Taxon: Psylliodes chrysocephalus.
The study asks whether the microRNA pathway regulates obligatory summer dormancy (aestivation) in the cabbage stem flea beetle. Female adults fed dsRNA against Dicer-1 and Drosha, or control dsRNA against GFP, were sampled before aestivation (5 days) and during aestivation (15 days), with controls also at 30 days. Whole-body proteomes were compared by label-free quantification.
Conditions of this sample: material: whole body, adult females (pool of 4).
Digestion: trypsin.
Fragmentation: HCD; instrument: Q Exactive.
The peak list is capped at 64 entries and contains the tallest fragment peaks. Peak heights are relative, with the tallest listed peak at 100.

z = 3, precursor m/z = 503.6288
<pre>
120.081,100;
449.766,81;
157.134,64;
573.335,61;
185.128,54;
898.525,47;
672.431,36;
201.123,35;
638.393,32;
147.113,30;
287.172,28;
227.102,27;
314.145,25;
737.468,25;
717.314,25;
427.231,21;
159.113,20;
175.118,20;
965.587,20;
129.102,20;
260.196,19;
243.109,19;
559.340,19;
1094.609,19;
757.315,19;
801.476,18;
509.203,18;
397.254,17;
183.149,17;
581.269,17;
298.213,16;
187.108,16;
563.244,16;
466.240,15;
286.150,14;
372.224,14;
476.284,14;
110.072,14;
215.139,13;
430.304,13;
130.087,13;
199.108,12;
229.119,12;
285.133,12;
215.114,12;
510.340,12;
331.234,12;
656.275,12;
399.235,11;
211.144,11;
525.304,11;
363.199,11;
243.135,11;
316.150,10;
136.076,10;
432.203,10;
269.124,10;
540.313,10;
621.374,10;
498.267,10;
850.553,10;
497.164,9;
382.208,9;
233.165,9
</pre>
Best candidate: ALIAGGGAPEIEVALK (99%)
Elemental formula: C68H117N17O21
Calculated monoisotopic mass: 1507.8610 Da
Bonds covered: 11 of 15
Species: Psylliodes chrysocephalus
Observed mass: 1507.865 Da
Labelled peaks:
147.113: y1 +K
260.196: y2 +L
331.234: y3 +A
430.304: y4 +V
559.340: y5 +E
672.431: y6 +I
801.476: y7 +E
898.525: y8 +P
449.766: y8²⁺
185.128: b2 +AL
298.213: b3 +I
540.313: b7
129.102: y1-H2O
130.087: y1-NH3
476.284: y9-H2O²⁺
157.134: a2
243.109: AGGG internal
Probable co-eluting peptide: VSDIEDLVQLHLK (3+, m/z 503.62): b2 187.108, y3 397.254, y4 510.340, y6 737.468, y7 850.553